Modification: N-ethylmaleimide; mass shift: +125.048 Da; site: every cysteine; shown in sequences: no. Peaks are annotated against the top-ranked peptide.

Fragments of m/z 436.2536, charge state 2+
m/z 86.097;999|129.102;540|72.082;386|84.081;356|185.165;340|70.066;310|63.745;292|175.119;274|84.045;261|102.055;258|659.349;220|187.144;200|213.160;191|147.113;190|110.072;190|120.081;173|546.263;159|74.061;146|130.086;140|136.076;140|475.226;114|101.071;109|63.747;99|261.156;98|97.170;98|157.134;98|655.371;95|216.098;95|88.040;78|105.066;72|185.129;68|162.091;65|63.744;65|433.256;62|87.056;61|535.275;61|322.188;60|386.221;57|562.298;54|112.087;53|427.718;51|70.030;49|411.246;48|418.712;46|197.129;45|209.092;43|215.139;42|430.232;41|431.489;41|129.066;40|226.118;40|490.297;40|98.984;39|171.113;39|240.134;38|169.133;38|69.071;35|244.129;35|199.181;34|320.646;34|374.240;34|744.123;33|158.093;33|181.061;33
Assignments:
72.082  Imm-V
86.097  Imm-L/I
88.040  Imm-D
112.087  Imm-R-NH3
158.093  y1-NH3
175.119  y1
185.165  a2
213.160  b2
475.226  y5
546.263  y6
659.349  y7
Putative IDs:
1. VILAGGADR (confidence 0.95)
Theoretical neutral mass: 870.4923 Da
Error: +0.4 ppm
Explained intensity: 34%
Backbone bonds with an ion: 4 of 8
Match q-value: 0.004
Protein's organism: Drosophila melanogaster
Precursor neutral mass: 870.493 Da
Order not fixed by the main ion series: V1-I2, G5-D8

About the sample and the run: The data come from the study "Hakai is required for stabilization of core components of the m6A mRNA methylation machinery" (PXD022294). Taxonomy: Drosophila melanogaster. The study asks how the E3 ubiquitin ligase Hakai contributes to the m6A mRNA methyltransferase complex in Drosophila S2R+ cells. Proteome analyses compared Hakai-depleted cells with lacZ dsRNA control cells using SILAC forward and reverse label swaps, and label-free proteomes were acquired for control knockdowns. Recorded for this sample: strain: S2R+; material: cells; genotype: control knockdown (lacZ dsRNA). The digestion used trypsin. Instrument and fragmentation method: Q Exactive Plus, HCD.